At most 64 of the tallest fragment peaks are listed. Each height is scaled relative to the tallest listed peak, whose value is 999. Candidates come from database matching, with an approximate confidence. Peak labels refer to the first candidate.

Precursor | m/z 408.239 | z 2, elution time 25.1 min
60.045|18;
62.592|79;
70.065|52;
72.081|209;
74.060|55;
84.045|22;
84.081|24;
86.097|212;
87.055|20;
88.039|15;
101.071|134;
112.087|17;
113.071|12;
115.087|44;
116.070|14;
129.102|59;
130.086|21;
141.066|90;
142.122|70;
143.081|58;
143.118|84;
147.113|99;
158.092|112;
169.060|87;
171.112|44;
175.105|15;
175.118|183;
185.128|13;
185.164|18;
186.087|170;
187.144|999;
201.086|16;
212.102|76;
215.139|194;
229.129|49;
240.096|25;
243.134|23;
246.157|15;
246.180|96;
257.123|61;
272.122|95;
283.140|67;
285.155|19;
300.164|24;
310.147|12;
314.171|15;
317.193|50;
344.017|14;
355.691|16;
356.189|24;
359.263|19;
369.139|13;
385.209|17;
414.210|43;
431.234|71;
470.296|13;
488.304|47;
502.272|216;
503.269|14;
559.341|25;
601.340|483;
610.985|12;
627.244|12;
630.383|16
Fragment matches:
- 72.081: immonium V
- 84.045: immonium E-H2O
- 84.081: immonium K-NH3
- 86.097: immonium L/I
- 87.055: immonium N
- 129.102: y1-H2O
- 130.086: y1-NH3
- 147.113: y1
- 158.092: a2
- 169.060: b2-NH3
- 186.087: b2
- 229.129: a3
- 240.096: b3-NH3
- 246.180: y2
- 257.123: b3
- 272.122: internal AAE
- 310.147: b4-H2O
- 314.171: internal AEI
- 359.263: y3
- 385.209: internal AAEI
- 470.296: y4-H2O
- 488.304: y4
- 559.341: y5
- 630.383: y6
Top hit: ANAAEIVK
Assignment confidence: high, 90%
PTMs: none | Formula: C35H62N10O12 | Theoretical neutral mass: 814.4549 Da | Explained intensity: 31% | Bonds covered: 6 of 7 | Neutral mass: 814.463 Da | Peptide ends: one end was not made by the enzyme | Order not shown by the fragments: A1-N2

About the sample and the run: organism=Phormidium rubidum A09DM. Purified phycocyanin from the cyanobacterium Phormidium rubidum was analysed by bottom-up proteomics to determine its protein sequence and support a high-resolution X-ray crystal structure. A single run of the digested purified protein is deposited. Sample conditions: strain: A09DM; material: purified phycocyanin; extract: Trypsin/Lys-C digest. The proteins had been digested by trypsin. Data acquired on Q Exactive.